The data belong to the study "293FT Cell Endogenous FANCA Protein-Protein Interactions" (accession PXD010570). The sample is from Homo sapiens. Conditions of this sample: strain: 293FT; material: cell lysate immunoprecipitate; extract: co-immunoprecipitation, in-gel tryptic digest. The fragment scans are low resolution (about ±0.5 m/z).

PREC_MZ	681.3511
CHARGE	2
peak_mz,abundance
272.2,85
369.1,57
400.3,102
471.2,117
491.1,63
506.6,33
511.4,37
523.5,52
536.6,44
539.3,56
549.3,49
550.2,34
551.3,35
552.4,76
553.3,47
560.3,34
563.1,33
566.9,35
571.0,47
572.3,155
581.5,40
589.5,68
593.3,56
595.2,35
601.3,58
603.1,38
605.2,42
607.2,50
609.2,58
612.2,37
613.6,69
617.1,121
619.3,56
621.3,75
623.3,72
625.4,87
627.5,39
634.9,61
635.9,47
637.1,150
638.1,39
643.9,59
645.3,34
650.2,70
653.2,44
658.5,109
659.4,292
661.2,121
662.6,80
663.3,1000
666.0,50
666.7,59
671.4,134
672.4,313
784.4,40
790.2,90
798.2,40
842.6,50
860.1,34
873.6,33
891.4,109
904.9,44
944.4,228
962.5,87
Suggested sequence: [-17.0265]-C[+57.0215]LYASVLTAQPR
How sure: 99%
Runners-up: none found
Molecular formula: C60H96N16O18S | Monoisotopic mass: 1360.6809 Da | Error: +4.9 ppm | Bonds covered: 6 of 11 | Protein: Elongation factor 2 (EEF2, P13639) | Measured neutral mass: 1360.688 Da
Marked peaks:
272.2 → y2
400.3 → y3
471.2 → y4
572.3 → y5
784.4 → y7
491.1 → b4
891.4 → b8
962.5 → b9
560.3 → b5-H2O
659.4 → b6-H2O
944.4 → b9-H2O
672.4 → prec-H2O++